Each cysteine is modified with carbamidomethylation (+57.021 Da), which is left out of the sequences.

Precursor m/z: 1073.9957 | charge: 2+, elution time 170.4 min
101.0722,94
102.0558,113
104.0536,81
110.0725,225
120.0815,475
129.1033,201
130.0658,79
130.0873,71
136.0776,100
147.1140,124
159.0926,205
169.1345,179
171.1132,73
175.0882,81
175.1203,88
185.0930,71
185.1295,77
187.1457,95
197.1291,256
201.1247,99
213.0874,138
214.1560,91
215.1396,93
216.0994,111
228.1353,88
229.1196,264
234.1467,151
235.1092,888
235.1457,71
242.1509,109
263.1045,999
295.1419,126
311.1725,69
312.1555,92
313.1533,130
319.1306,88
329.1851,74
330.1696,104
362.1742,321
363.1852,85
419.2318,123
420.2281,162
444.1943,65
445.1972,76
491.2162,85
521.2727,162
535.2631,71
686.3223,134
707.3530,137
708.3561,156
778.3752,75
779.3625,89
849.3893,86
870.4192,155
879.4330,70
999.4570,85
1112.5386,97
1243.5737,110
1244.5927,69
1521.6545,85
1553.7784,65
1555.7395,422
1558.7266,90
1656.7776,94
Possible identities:
1. DFVETPSQMLEYWTWSK, 99%
Precursor mass error: +2.4 ppm
Matched intensity: 68%
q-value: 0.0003
Organism: Candida albicans
Precursor neutral mass: 2145.977 Da
Order taken from the database: D1-F2, P6-S7
Annotation: Q immonium = 101.0722; E immonium = 102.0558; M immonium = 104.0536; F immonium = 120.0815; y1-H2O = 129.1033; y1-NH3 = 130.0873; Y immonium = 136.0776; y1 = 147.1140; W immonium = 159.0926; internal-PS = 185.0930; internal-VE-CO = 201.1247; internal-SQ = 216.0994; internal-VE = 229.1196; y2 = 234.1467; a2 = 235.1092; b2 = 263.1045; internal-PSQ-H2O = 295.1419; internal-VET-H2O = 312.1555; internal-PSQ = 313.1533; internal-VET = 330.1696; b3 = 362.1742; y3 = 420.2281; internal-PSQM = 444.1943; b4 = 491.2162; y4 = 521.2727; y10(2+) = 686.3223; y5 = 707.3530; y12(2+) = 778.3752; y6 = 870.4192; y7 = 999.4570; y8 = 1112.5386; y9 = 1243.5737; y12 = 1555.7395; y13 = 1656.7776

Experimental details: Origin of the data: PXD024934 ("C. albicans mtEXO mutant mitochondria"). Taxonomy: Candida albicans. Sample details: material: isolated mitochondria; extract: FASP trypsin digest. Digest: trypsin. Measured on LTQ Orbitrap Elite (HCD).